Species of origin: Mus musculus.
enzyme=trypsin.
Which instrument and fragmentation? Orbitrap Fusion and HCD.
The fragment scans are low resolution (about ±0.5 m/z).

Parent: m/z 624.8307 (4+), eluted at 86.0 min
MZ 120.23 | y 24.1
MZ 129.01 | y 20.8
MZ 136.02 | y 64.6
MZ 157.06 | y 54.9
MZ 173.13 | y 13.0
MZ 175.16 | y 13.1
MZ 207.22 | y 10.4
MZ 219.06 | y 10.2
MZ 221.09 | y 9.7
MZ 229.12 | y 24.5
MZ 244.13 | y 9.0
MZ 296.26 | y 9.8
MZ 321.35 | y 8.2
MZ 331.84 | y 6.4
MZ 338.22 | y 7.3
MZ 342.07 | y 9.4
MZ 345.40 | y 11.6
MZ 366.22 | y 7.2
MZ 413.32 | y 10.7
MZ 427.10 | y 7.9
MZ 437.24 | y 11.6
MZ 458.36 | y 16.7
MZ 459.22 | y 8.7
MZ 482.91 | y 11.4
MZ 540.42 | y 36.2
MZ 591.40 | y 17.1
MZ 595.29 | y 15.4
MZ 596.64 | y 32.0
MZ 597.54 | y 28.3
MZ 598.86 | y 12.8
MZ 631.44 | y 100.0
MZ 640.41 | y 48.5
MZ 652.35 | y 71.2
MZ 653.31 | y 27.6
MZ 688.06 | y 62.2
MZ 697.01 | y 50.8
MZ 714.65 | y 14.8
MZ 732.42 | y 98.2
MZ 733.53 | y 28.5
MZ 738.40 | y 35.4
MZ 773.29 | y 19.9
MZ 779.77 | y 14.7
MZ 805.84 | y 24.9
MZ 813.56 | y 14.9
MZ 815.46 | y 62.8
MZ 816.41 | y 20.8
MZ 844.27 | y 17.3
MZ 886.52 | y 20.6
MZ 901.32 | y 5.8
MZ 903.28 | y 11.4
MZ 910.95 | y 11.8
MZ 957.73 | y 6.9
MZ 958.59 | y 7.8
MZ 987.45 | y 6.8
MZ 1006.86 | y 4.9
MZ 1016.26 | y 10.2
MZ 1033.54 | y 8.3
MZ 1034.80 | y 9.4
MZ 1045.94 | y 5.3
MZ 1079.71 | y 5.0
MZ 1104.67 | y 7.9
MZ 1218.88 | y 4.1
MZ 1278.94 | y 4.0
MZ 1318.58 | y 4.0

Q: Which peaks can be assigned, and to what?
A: 120.23 is imm(F); 136.02 is imm(Y); 157.06 is y1-H2O; 175.16 is y1; 296.26 is b5++; 338.22 is y2; 366.22 is b3-NH3; 437.24 is y3; 482.91 is b8++; 540.42 is b9++; 591.40 is b5; 595.29 is y5; 631.44 is b11-H2O++; 640.41 is b11++; 652.35 is y6; 653.31 is y6 isotope; 697.01 is b12++; 732.42 is b13++; 738.40 is b6; 805.84 is b14++; 815.46 is y7; 816.41 is y7 isotope; 886.52 is y8; 1033.54 is y9; 1079.71 is b9; 1104.67 is y10

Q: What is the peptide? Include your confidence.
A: RILAHFPEDLSLAFAYGSAVYR (near certain)

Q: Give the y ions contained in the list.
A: y1, y2, y3, y5, y6, y7, y8, y9 and y10.